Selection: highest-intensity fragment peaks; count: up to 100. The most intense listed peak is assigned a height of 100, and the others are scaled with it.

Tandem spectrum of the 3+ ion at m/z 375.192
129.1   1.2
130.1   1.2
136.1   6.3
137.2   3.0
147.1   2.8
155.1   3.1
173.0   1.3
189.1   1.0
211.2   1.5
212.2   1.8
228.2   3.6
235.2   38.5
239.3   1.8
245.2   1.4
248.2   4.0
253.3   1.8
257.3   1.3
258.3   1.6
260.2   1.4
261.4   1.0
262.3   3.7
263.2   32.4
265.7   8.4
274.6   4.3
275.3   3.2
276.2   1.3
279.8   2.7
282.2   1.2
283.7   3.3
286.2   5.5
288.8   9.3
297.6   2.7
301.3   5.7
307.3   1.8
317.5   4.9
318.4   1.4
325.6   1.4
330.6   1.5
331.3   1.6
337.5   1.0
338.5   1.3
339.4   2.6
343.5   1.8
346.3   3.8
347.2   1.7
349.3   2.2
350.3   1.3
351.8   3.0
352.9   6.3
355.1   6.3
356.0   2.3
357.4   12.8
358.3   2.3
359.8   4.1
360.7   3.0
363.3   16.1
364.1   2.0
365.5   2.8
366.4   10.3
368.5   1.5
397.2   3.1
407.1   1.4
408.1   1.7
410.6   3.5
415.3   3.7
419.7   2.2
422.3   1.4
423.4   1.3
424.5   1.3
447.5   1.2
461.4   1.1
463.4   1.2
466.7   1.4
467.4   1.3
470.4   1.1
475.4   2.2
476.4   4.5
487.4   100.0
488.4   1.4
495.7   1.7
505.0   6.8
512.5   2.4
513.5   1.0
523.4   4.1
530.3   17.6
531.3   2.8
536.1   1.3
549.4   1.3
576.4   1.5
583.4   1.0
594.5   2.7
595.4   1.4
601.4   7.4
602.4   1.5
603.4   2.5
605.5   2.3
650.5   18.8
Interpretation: DGK[Label:13C(6)15N(2)]LTADEMK[Label:13C(6)15N(2)] (prob. 0.99)
Modifications: a heavy SILAC label on K3 and a heavy SILAC label on K10
Formula: C33[13C]12H78N8[15N]4O18S
Calculated mass: 1122.5562 Da
Explained intensity: 15%
Precursor neutral mass: 1122.554 Da
Stretches of unproven order: D1-L4, M9-K10
Explained peaks:
- 530.3: y4
- 288.8: b6-H2O(2+)
- 265.7: y4(2+)
- 601.4: y5
- 301.3: y5(2+)
- 286.2: y2
- 523.4: b5
- 415.3: y3
- 351.8: y6(2+)
- 531.3: y4+i
- 594.5: b6
- 602.4: y5+i
- 595.4: b6+i

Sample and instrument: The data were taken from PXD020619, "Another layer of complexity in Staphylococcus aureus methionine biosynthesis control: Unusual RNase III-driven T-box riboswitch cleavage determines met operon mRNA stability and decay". Sample: Staphylococcus aureus subsp. aureus str. Newman. enzyme=trypsin. Fragmentation by CID. Fragment m/z values are accurate only to about 0.5.